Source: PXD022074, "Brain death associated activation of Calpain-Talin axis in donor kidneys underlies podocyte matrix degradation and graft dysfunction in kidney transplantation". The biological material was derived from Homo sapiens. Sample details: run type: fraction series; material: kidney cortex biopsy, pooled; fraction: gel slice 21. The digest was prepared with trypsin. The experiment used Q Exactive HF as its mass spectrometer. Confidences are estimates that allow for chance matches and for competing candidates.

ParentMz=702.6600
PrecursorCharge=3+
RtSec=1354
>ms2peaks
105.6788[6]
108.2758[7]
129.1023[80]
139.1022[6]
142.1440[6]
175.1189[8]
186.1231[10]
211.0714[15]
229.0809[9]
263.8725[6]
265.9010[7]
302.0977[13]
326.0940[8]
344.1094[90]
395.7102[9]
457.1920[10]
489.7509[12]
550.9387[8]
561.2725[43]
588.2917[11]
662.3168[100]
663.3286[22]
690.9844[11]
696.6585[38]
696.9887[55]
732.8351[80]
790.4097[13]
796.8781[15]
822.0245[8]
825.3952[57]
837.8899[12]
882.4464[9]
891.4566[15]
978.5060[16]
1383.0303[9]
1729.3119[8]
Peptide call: [+42.0106]-ADDLGKGGNEESTKTGNAGSR
Estimated confidence: fairly confident, 85%
Mods: acetylation on the N-terminus; Formula: C82H136N28O37; Mass error: -1.9 ppm; Share of listed intensity explained: 74%; Observed mass: 2104.958 Da; Order not fixed by the main ion series: A1-D2, G7-E11, G16-S20
Identified fragments:
  175.12 y1
  186.12 internal-GK
  211.07 b2-18
  229.08 b2
  326.09 b3-18
  344.11 b3
  395.71 y8(2+)
  457.19 b4
  489.75 y10(2+)
  561.27 y6
  588.29 y18(3+)
  662.32 y7
  696.66 parent-18(3+)
  696.99 parent-17(3+)
  732.84 y15(2+)
  790.41 y8
  796.88 y16(2+)
  825.40 y17(2+)
  891.46 y9
  978.51 y10